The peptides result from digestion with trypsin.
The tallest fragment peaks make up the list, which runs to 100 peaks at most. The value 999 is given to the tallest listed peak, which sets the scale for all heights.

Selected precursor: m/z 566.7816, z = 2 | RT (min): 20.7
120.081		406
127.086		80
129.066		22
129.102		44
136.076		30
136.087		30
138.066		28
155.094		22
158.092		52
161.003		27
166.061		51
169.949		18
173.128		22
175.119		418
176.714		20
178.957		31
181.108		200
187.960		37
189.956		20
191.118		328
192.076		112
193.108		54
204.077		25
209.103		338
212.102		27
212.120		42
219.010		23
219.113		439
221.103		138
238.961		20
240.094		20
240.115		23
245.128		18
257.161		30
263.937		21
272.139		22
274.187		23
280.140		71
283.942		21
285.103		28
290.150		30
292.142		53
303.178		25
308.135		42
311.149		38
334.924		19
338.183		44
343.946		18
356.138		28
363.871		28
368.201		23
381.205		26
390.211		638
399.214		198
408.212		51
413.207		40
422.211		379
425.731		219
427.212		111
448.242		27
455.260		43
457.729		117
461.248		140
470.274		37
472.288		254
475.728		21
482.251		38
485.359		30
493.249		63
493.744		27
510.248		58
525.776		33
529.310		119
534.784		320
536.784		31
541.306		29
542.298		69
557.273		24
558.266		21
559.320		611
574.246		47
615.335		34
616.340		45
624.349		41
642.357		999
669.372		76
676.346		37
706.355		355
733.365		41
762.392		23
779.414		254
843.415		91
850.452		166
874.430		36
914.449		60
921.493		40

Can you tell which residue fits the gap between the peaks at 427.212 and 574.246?
The interval measures 147.034 and matches methionine (M) with oxidation, residue mass 147.035.

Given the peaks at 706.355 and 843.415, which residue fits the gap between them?
The two peaks differ by 137.060; this matches histidine (H), residue mass 137.059.

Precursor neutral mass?
Using (m/z − 1.00728) × 2, the mass is 1131.549 Da.

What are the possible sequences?
FAAHM[Oxidation]SPTVR
Confidence: very high

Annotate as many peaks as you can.
  120.081 imm. F
  158.092 y1-17
  175.119 y1
  181.108 internal-AH-28
  191.118 a2
  209.103 internal-AH
  219.113 b2
  257.161 y2-17
  272.139 b3-18
  274.187 y2
  280.140 internal-AAH
  285.103 internal-HM[Oxidation]
  290.150 b3
  356.138 internal-AHM[Oxidation]
  390.211 y7-64^2+
  399.214 a4
  413.207 y7-18^2+
  422.211 y7^2+
  425.731 y8-64^2+
  427.212 b4
  455.260 y4-17
  457.729 y8^2+
  461.248 y9-64^2+
  472.288 y4
  493.249 y9^2+
  510.248 b5-64
  534.784 parent-64^2+
  541.306 y5-18
  542.298 y5-17
  558.266 parent-17^2+
  559.320 y5
  574.246 b5
  642.357 y6-64
  706.355 y6
  779.414 y7-64
  843.415 y7
  850.452 y8-64
  914.449 y8
  921.493 y9-64

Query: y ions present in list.
y1, y2, y4, y5, y6, y7, y8 and y9.

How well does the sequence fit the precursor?
Compared with the calculated m/z (566.7820), the error amounts to -0.8 ppm.

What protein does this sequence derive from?
RNA helicase (PTSG_00085, F2TVH0, Salpingoeca rosetta), residues 134 to 143.